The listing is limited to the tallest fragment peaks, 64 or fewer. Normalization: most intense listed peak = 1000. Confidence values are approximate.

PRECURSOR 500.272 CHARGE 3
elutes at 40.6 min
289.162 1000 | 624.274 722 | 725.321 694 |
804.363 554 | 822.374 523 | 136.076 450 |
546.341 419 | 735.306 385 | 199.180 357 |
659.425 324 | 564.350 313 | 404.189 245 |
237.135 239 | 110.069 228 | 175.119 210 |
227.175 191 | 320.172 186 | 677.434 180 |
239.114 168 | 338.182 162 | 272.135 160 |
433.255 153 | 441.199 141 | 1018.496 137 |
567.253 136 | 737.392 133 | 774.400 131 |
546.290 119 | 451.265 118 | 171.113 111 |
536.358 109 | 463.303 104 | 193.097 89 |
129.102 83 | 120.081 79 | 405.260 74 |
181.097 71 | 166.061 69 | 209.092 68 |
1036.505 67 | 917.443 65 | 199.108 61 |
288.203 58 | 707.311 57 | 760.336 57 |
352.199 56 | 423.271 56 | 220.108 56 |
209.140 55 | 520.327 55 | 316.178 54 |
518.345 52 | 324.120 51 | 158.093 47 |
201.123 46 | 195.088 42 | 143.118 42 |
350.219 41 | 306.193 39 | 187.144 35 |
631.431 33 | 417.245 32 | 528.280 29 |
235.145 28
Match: LLVHTIPTGYDNR
Conf.: 99%
Alternative assignments: n/a
Molecular formula: C67H107N19O20 | Calculated monoisotopic mass: 1497.7940 Da | Explained intensity: 79% | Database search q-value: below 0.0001 | Neutral mass: 1497.794 Da
Fragment ions:
- 110.07: Imm-H
- 136.08: Imm-Y
- 158.09: y1-NH3
- 171.11: internal PT-CO
- 175.12: y1
- 181.10: internal PT-H2O
- 199.11: internal PT
- 199.18: a2
- 209.14: internal VH-CO
- 227.18: b2
- 237.14: internal VH
- 239.11: internal HT
- 272.14: y2-NH3
- 289.16: y2
- 320.17: internal VHT-H2O
- 338.18: internal VHT
- 350.22: internal LVH
- 352.20: internal HTI
- 404.19: y3
- 451.27: internal LVHT
- 463.30: b4
- 536.36: a5
- 546.34: b5-H2O
- 564.35: b5
- 567.25: y4
- 624.27: y5
- 659.43: b6-H2O
- 677.43: b6
- 707.31: y6-H2O
- 725.32: y6
- 804.36: y7-H2O
- 822.37: y7
- 917.44: y8-H2O
- 1018.50: y9-H2O
- 1036.51: y9

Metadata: Organism(s): Schistosoma mansoni. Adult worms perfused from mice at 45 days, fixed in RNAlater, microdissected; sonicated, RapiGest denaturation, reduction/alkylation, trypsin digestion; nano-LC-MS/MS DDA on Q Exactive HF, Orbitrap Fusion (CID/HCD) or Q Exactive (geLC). Sample details: material: esophageal fragment; time: adult, 45 days after mouse infection. The peptides come from proteins digested with trypsin.